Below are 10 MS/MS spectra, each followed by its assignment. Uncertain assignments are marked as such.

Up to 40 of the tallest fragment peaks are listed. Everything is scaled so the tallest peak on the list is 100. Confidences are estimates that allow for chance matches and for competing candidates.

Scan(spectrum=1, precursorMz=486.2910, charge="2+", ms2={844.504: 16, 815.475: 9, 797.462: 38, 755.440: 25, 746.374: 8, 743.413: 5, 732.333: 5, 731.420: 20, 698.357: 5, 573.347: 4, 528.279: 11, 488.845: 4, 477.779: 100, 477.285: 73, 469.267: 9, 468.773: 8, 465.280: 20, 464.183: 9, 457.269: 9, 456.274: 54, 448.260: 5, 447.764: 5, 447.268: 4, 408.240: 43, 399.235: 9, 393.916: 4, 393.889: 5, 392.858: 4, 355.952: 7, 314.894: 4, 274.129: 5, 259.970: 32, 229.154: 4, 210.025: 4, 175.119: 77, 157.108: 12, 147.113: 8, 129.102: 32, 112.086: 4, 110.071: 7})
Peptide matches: {"RLEELRR": 0.70}
Measured neutral mass: 970.567 Da
Annotated peaks: 112.086 is immonium R-NH3, 157.108 is y_1-H2O, 175.119 is y_1, 399.235 is b_3, 408.240 is y_6²⁺, 477.285 is prec-H2O²⁺, 477.779 is prec-NH3²⁺, 528.279 is b_4, 573.347 is y_4, 797.462 is b_6, 815.475 is y_6

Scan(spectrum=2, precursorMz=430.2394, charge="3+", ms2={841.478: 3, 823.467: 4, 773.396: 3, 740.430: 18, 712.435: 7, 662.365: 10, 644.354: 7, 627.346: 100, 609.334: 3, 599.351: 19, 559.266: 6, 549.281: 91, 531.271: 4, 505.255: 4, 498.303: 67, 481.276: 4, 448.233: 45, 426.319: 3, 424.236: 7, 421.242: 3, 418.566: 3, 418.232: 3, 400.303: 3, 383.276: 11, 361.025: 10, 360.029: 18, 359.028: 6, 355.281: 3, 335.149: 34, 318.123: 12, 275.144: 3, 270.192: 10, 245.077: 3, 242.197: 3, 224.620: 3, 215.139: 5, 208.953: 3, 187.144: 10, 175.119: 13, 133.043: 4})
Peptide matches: {"RILDELTLC(+57.02)R": 0.99}
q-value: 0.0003 | Measured neutral mass: 1287.696 Da
Annotated peaks: 133.043 is immonium C(cam), 175.119 is y_1, 187.144 is internal LT-CO, 215.139 is internal LT, 224.620 is y_3²⁺, 242.197 is a_2, 245.077 is internal DE, 270.192 is b_2, 275.144 is y_4²⁺, 318.123 is y_2-NH3, 335.149 is y_2, 355.281 is a_3, 383.276 is b_3, 421.242 is b_7²⁺, 424.236 is prec-H2O³⁺, 448.233 is y_3, 481.276 is b_4-NH3, 498.303 is b_4, 531.271 is y_4-H2O, 549.281 is y_4, 599.351 is a_5, 609.334 is b_5-H2O, 627.346 is b_5, 644.354 is y_5-H2O, 662.365 is y_5, 712.435 is a_6, 740.430 is b_6, 773.396 is y_6-H2O, 823.467 is b_7-H2O, 841.478 is b_7

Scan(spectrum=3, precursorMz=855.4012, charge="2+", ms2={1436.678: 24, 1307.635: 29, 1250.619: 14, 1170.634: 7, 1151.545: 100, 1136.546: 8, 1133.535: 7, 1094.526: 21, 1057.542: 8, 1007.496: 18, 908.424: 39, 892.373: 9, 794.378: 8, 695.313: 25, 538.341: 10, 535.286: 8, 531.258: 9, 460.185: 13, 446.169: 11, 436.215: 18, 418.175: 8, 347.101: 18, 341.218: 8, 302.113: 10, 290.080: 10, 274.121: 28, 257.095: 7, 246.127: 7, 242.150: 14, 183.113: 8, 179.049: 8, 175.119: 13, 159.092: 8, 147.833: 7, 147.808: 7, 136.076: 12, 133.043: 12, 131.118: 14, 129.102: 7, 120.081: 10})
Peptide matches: {"LC(+57.02)EGVGSVNVC(+57.02)VSSSR": 0.99}
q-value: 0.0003 | Measured neutral mass: 1708.788 Da
Annotated peaks: 133.043 is immonium C(cam), 175.119 is y_1, 246.127 is a_2, 274.121 is b_2, 290.080 is internal C(+57.02)E, 347.101 is internal C(+57.02)EG, 436.215 is y_4, 446.169 is internal C(+57.02)EGV, 460.185 is b_4, 535.286 is y_5, 695.313 is y_6, 794.378 is y_7, 908.424 is y_8, 1007.496 is y_9, 1094.526 is y_10, 1133.535 is y_11-H2O, 1151.545 is y_11, 1250.619 is y_12, 1307.635 is y_13, 1436.678 is y_14

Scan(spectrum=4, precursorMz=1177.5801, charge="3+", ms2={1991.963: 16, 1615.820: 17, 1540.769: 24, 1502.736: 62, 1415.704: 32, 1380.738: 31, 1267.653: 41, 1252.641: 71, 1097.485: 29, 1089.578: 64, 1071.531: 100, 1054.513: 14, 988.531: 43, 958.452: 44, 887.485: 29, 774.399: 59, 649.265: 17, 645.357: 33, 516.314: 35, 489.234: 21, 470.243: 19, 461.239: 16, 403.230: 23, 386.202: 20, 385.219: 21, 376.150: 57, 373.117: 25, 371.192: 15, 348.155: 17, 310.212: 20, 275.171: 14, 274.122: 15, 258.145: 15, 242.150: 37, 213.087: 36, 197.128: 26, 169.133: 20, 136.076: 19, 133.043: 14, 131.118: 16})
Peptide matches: {"IQEESNKELPVLC(+57.02)PDYLSYYTTIEELQQK": 0.99}
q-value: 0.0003 | From protein: Keratin, type I cytoskeletal 39 (KRT39, Q6A163) | Measured neutral mass: 3529.718 Da
Annotated peaks: 133.043 is immonium C(cam), 136.076 is immonium Y, 169.133 is internal PV-CO, 197.128 is internal PV, 213.087 is internal PD, 242.150 is b_2, 258.145 is y_2-NH3, 274.122 is internal LC(+57.02), 275.171 is y_2, 310.212 is internal LPV, 371.192 is b_3, 373.117 is internal C(+57.02)PD, 376.150 is internal PDY, 385.219 is y_3-H2O, 386.202 is y_3-NH3, 403.230 is y_3, 470.243 is internal PVLC(+57.02), 489.234 is internal PDYL, 516.314 is y_4, 645.357 is y_5, 774.399 is y_6, 887.485 is y_7, 958.452 is b_8, 988.531 is y_8, 1054.513 is b_9-NH3, 1071.531 is b_9, 1089.578 is y_9, 1252.641 is y_10, 1267.653 is b_11, 1380.738 is b_12, 1415.704 is y_11, 1502.736 is y_12, 1540.769 is b_13, 1615.820 is y_13

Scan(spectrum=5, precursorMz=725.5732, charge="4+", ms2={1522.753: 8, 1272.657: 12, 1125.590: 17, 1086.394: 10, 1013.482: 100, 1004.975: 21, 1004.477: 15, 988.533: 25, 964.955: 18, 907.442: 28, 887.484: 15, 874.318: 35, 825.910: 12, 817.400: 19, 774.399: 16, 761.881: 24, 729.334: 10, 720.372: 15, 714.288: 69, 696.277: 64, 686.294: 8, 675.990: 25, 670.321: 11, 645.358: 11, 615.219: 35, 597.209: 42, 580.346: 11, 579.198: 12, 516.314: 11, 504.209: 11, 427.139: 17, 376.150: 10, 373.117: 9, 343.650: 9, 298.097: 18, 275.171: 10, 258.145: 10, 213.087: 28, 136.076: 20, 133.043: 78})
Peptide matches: {"C(+57.02)HESTVC(+57.02)PDYQSYFHTIEELQQK": 0.99}
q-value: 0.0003 | From protein: Keratin, type I cuticular Ha8 (KRT38, O76015) | Measured neutral mass: 2898.264 Da
Annotated peaks: 133.043 is a_1, 136.076 is immonium Y, 213.087 is internal PD, 258.145 is y_2-NH3, 275.171 is y_2, 298.097 is b_2, 373.117 is internal C(+57.02)PD, 376.150 is internal PDY, 427.139 is b_3, 504.209 is internal PDYQ, 516.314 is y_4, 597.209 is b_5-H2O, 615.219 is b_5, 645.358 is y_5, 675.990 is y_16³⁺, 686.294 is a_6, 696.277 is b_6-H2O, 714.288 is b_6, 729.334 is y_17³⁺, 761.881 is y_12²⁺, 774.399 is y_6, 817.400 is y_13-NH3²⁺, 825.910 is y_13²⁺, 874.318 is b_7, 887.484 is y_7, 907.442 is y_14²⁺, 964.955 is y_15²⁺, 988.533 is y_8, 1004.477 is y_16-H2O²⁺, 1004.975 is y_16-NH3²⁺, 1013.482 is y_16²⁺, 1086.394 is b_9, 1125.590 is y_9, 1272.657 is y_10, 1522.753 is y_12

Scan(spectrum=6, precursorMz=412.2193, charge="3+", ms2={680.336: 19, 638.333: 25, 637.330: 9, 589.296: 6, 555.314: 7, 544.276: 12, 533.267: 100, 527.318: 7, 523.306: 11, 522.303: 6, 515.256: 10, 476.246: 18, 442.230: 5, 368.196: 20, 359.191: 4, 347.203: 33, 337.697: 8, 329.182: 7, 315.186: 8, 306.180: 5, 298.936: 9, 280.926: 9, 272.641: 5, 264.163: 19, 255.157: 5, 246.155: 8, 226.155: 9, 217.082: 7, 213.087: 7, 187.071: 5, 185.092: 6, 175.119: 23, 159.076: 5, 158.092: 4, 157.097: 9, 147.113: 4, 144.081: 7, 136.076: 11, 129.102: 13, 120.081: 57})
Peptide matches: {"KESPLLNDYR": 0.90}
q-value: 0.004 | Measured neutral mass: 1233.636 Da
Annotated peaks: 136.076 is immonium Y, 158.092 is y_1-NH3, 175.119 is y_1, 442.230 is b_4, 527.318 is a_5, 555.314 is b_5, 680.336 is y_5

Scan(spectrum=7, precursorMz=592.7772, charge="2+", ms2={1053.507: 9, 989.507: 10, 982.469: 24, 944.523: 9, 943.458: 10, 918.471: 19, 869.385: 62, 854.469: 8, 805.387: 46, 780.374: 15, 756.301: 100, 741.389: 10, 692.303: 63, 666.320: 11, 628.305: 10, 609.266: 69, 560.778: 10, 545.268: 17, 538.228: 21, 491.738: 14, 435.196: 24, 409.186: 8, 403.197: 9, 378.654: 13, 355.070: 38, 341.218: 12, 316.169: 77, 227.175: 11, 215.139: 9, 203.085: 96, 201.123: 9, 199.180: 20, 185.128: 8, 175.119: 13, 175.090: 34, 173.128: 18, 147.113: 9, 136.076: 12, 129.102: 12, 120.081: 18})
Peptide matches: {"MALLM(+15.99)AEM(+15.99)SR": 0.99}
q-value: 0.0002 | From protein: Vinculin (VCL, P18206) | Measured neutral mass: 1183.540 Da
Annotated peaks: 175.090 is a_2, 175.119 is y_1, 185.128 is internal AL, 199.180 is internal LL-CO, 203.085 is b_2, 227.175 is internal LL, 316.169 is b_3, 378.654 is y_6²⁺, 403.197 is y_7-CH4SO²⁺, 409.186 is y_3, 435.196 is y_7²⁺, 491.738 is y_8²⁺, 538.228 is y_4, 545.268 is y_5-CH4SO, 560.778 is prec-CH4SO²⁺, 609.266 is y_5, 692.303 is y_6-CH4SO, 756.301 is y_6, 805.387 is y_7-CH4SO, 869.385 is y_7, 918.471 is y_8-CH4SO, 982.469 is y_8, 989.507 is y_9-CH4SO, 1053.507 is y_9

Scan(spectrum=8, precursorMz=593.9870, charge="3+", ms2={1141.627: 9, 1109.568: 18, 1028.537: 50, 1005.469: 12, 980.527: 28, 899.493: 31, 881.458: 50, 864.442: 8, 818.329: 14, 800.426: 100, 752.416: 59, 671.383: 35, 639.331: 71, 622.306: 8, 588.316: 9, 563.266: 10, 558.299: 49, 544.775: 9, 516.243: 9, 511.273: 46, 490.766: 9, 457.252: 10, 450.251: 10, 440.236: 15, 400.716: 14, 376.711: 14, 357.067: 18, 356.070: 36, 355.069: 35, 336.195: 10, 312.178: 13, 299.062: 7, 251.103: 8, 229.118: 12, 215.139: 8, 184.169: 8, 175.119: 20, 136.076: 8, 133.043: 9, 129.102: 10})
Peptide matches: {"RSVNTLEVELQAQHR": 0.99}
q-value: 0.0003 | From protein: Keratin, type I cytoskeletal 39 (KRT39, Q6A163) | Measured neutral mass: 1778.939 Da
Annotated peaks: 175.119 is y_1, 215.139 is internal TL, 229.118 is internal EV, 312.178 is y_2, 336.195 is b_6²⁺, 376.711 is y_6²⁺, 400.716 is b_7²⁺, 440.236 is y_3, 450.251 is b_8²⁺, 457.252 is b_4, 490.766 is y_8²⁺, 511.273 is y_4, 558.299 is b_5, 588.316 is prec-NH3³⁺, 622.306 is y_5-NH3, 639.331 is y_5, 671.383 is b_6, 752.416 is y_6, 800.426 is b_7, 881.458 is y_7, 899.493 is b_8, 980.527 is y_8, 1028.537 is b_9, 1109.568 is y_9, 1141.627 is b_10

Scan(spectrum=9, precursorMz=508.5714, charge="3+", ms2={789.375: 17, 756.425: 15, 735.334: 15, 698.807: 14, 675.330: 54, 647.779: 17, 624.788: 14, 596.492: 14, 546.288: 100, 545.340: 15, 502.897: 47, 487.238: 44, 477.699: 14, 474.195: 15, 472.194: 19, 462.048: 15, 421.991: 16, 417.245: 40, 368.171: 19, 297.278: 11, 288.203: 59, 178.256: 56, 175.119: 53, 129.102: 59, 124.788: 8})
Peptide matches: {"KM(+15.99)KDTDNEEEIR": 0.99}
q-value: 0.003 | From protein: Calmodulin-like protein 3 (CALML3, P27482) | Measured neutral mass: 1522.692 Da
Annotated peaks: 175.119 is y_1, 288.203 is y_2, 368.171 is b_6²⁺, 417.245 is y_3, 487.238 is prec-CH4SO³⁺, 502.897 is prec-NH3³⁺, 546.288 is y_4, 624.788 is y_10²⁺, 675.330 is y_5, 735.334 is b_6, 789.375 is y_6

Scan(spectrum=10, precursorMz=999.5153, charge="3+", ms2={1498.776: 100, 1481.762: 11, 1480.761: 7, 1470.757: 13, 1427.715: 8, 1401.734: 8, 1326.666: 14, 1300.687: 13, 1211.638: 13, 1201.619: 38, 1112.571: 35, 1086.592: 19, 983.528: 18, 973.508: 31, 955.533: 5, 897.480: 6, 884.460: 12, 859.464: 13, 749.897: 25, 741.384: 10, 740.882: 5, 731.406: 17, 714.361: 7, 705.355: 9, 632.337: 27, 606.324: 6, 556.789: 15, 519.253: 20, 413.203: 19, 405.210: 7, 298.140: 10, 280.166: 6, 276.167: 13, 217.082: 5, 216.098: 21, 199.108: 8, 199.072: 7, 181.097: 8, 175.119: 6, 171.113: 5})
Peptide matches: {"SQLGDRLNVEVDTAPTVDLNQVLNETR": 0.99}
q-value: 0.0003 | From protein: Keratin, type I cuticular Ha4 (KRT34, O76011) | Measured neutral mass: 2995.524 Da
Annotated peaks: 171.113 is internal LG, 175.119 is y_1, 181.097 is internal PT-H2O, 199.072 is b_2-NH3, 199.108 is internal PT, 216.098 is b_2, 217.082 is internal DT, 276.167 is y_2, 405.210 is y_3, 413.203 is internal PTVD, 519.253 is y_4, 556.789 is b_10²⁺, 606.324 is b_11²⁺, 632.337 is y_5, 705.355 is b_13-H2O²⁺, 714.361 is b_13²⁺, 731.406 is y_6, 741.384 is y_13-NH3²⁺, 749.897 is y_13²⁺, 859.464 is y_7, 884.460 is b_8, 955.533 is a_9, 973.508 is y_8, 983.528 is b_9, 1086.592 is y_9, 1112.571 is b_10, 1201.619 is y_10, 1211.638 is b_11, 1300.687 is y_11, 1326.666 is b_12, 1401.734 is y_12, 1427.715 is b_13, 1481.762 is y_13-NH3, 1498.776 is prec²⁺

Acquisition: Taxonomy: Homo sapiens. The protease used was trypsin. Measurements were performed with Orbitrap Fusion Lumos as the instrument.